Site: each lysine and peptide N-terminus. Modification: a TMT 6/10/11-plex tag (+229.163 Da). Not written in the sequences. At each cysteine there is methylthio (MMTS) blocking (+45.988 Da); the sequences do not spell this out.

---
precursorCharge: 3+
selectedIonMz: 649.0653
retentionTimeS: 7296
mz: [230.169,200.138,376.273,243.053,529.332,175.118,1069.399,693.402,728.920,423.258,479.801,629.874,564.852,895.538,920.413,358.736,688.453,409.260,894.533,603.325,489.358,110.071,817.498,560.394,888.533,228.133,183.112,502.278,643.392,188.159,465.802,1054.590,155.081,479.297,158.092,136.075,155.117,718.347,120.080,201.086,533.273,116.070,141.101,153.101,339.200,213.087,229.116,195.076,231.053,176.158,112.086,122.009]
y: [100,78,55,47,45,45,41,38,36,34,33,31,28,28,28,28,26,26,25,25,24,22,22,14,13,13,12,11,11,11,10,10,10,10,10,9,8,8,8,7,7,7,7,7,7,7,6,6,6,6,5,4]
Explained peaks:
- y_1 +K, 376.273
- y_2 +L, 489.358
- y_3 +A, 560.394
- y_4 +Q, 688.453
- y_5 +E, 817.498
- y_6 +A, 888.533
- b_2++ +KE, 358.736
- b_3++ +E, 423.258
- b_4++ +L, 479.801
- b_5++ +V, 529.332
- b_6++ +A, 564.852
- b_8++ +EQ, 693.402
- b_9++ +A, 728.920
- prec-NH3+++, 643.392
- cleaved tag, 230.169
Best hit: KEELVAEQALK [weak, 50%] or KEELVAEQAIK [weak, 50%]
The I/L forms fit the peaks equally well.
Observed mass: 1944.174 Da

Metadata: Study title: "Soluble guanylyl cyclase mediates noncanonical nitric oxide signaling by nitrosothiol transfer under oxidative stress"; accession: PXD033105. Species in the dataset: Mus musculus and Rattus norvegicus. Enzyme used for proteolysis: trypsin. The instrument in this experiment was Q Exactive HF.